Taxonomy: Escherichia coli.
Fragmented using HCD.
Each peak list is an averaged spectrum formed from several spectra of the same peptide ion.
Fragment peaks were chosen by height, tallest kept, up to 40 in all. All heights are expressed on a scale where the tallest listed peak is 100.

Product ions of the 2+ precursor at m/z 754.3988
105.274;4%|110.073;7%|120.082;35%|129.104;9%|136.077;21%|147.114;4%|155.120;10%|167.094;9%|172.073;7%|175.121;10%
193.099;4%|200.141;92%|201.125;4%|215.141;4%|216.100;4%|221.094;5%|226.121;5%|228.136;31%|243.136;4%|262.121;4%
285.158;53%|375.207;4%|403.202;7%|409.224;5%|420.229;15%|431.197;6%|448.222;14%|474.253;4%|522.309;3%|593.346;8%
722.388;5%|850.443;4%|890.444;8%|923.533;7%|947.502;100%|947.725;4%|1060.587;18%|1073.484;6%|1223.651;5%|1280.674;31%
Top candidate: [+57.0215]-GIGYLPQEASIFR, probability 0.99
PTMs: carbamidomethylation on the N-terminus
Molecular formula: C69H106N18O20
Theoretical neutral mass: 1506.7831 Da
Bonds covered: 9 of 12
Protein match: Lipopolysaccharide export system ATP-binding protein LptB (lptB, P0A9V1)
Taxon: Escherichia coli
Residues the ladder does not order: G1-I2, S10-F12
Identified fragments:
105.274;4% = n/a|110.073;7% = n/a|120.082;35% = immonium F|129.104;9% = n/a|136.077;21% = immonium Y|147.114;4% = n/a|155.120;10% = n/a|167.094;9% = n/a|172.073;7% = n/a|175.121;10% = y1
193.099;4% = internal GY-CO|200.141;92% = a2|201.125;4% = internal SI|215.141;4% = n/a|216.100;4% = n/a|221.094;5% = internal GY|226.121;5% = internal PQ|228.136;31% = b2|243.136;4% = n/a|262.121;4% = n/a
285.158;53% = b3|375.207;4% = n/a|403.202;7% = n/a|409.224;5% = n/a|420.229;15% = a4|431.197;6% = n/a|448.222;14% = b4|474.253;4% = y8++|522.309;3% = y4|593.346;8% = y5
722.388;5% = y6|850.443;4% = y7|890.444;8% = n/a|923.533;7% = n/a|947.502;100% = y8|947.725;4% = n/a|1060.587;18% = y9|1073.484;6% = n/a|1223.651;5% = y10|1280.674;31% = y11